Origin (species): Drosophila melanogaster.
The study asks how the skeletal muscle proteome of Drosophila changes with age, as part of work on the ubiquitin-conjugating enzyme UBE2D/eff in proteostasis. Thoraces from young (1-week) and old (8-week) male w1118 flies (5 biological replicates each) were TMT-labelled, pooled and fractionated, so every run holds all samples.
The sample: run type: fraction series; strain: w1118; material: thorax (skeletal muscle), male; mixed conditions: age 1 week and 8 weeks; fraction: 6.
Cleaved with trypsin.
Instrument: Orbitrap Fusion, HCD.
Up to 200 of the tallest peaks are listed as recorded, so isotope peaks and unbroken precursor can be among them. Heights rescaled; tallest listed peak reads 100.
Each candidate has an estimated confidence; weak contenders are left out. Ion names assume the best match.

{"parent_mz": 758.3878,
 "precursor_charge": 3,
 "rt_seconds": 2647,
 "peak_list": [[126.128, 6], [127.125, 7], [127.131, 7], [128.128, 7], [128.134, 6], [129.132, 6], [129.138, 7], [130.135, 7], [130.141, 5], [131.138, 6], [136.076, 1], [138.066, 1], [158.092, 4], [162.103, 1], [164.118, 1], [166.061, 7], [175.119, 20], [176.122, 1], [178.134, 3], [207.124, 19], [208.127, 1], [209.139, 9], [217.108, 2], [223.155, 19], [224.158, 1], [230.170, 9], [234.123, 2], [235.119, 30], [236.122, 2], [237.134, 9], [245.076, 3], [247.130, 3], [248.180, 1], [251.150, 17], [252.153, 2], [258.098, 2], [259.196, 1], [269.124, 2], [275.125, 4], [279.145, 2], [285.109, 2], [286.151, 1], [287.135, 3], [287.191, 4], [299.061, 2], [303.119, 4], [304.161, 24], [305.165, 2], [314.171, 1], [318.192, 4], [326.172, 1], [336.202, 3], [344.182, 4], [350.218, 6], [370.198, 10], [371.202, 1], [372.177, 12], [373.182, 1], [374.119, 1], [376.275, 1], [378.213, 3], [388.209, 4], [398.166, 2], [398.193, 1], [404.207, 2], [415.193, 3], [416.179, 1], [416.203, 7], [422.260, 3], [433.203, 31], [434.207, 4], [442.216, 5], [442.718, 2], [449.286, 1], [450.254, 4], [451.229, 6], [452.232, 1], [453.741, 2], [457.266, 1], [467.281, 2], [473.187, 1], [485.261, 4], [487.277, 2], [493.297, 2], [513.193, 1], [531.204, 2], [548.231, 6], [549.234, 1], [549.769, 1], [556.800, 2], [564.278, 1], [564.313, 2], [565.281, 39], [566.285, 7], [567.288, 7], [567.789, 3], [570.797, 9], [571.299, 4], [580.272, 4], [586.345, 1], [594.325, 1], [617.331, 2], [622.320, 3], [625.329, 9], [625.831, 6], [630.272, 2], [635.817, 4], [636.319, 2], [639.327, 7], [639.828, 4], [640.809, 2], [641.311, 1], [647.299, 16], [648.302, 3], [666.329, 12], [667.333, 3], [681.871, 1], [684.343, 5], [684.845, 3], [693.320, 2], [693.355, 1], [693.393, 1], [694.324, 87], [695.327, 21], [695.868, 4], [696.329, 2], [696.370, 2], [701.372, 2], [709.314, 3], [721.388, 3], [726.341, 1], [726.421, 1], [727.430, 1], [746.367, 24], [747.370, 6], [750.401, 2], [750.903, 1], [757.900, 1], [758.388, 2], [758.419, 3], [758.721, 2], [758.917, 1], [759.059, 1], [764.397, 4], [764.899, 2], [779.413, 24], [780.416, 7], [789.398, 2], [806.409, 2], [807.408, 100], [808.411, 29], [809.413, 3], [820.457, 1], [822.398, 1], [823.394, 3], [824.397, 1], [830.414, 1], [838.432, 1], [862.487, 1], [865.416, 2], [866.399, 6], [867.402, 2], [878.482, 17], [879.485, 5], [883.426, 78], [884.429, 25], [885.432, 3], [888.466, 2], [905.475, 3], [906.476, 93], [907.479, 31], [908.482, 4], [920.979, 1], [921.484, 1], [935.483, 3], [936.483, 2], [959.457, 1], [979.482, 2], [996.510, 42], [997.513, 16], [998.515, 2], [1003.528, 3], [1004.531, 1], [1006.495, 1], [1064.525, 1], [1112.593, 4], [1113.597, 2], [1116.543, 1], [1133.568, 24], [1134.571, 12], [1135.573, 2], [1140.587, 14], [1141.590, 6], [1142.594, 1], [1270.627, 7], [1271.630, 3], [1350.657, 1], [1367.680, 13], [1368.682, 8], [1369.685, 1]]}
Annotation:
y1 175.119
y2 304.161
y3 433.203
y3 2+ 217.108
y4 548.231
y5 647.299
y6 746.367
y7 883.426
y7 2+ 442.216
y8 996.510
y9 1133.568
y10 1270.627
y10 2+ 635.817
y11 1367.680
y11 2+ 684.343
b1 287.191
b2 450.254
b3 565.281
b4 694.324
b5 807.408
b6 906.476
b7 1003.528
b8 1140.587
b8 2+ 570.797
b9 2+ 639.327
b10 2+ 695.868
b11 2+ 764.397
b14 2+ 920.979
y1-NH3 158.092
y2-H2O 286.151
y2-NH3 287.135
y3-H2O 415.193
y3-NH3 416.179
y4-NH3 531.204
y5-NH3 630.272
y7-H2O 865.416
y7-NH3 866.399
y8-NH3 979.482
y9-NH3 1116.543
y11-NH3 1350.657
b5-H2O 789.398
b6-H2O 888.466
a1 259.196
a2 422.260
a4 666.329
a5 779.413
a6 878.482
a8 1112.593
parent 3+ 758.388
PH-CO internal 207.124
HV-CO internal 209.139
HI-CO internal 223.155
PH internal 235.119
HV internal 237.134
DE internal 245.076
HH-CO internal 247.130
HI internal 251.150
HH internal 275.125
VVD internal 314.171
HVV internal 336.202
IHV internal 350.218
PHH internal 372.177
DEE internal 374.119
HHI internal 388.209
IHVV internal 449.286
HVVD internal 451.229
VDEE internal 473.187
PHHI internal 485.261
HIHV internal 487.277
PHHIH internal 622.320
PHHIHV internal 721.388
Imm-Y 136.076
intact tag 230.170
reporter ion 126.128
reporter ion 127.125
reporter ion 127.131
reporter ion 128.128
reporter ion 128.134
reporter ion 129.132
reporter ion 129.138
reporter ion 130.135
reporter ion 130.141
reporter ion 131.138
y1 iso1 176.122
PH-CO internal iso1 208.127
HI-CO internal iso1 224.158
PH internal iso1 236.122
HI internal iso1 252.153
y2 iso1 305.165
PHH internal iso1 373.182
y3 iso1 434.207
y7 2+ iso1 442.718
HVVD internal iso1 452.232
y4 iso1 549.234
b3 iso1 566.285
b8 2+ iso1 571.299
y10 2+ iso1 636.319
b9 2+ iso1 639.828
y5 iso1 648.302
a4 iso1 667.333
y11 2+ iso1 684.845
b4 iso1 695.327
b4 iso2 696.329
b10 2+ iso1 696.370
y6 iso1 747.370
parent 3+ iso1 758.721
parent 3+ iso2 759.059
b11 2+ iso1 764.899
a5 iso1 780.416
b5 iso1 808.411
b5 iso2 809.413
y7-NH3 iso1 867.402
a6 iso1 879.485
y7 iso1 884.429
y7 iso2 885.432
b6 iso1 907.479
b6 iso2 908.482
b14 2+ iso1 921.484
y8 iso1 997.513
y8 iso2 998.515
b7 iso1 1004.531
a8 iso1 1113.597
y9 iso1 1134.571
y9 iso2 1135.573
b8 iso1 1141.590
b8 iso2 1142.594
y10 iso1 1271.630
y11 iso1 1368.682
y11 iso2 1369.685
Rank 1: (tmt)-GYDELVPHHIHVVDEER (prob. 0.99)
Modifications: a TMT 6/10/11-plex tag on the N-terminus
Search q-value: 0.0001
Observed mass: 2272.142 Da
Order taken from the database: none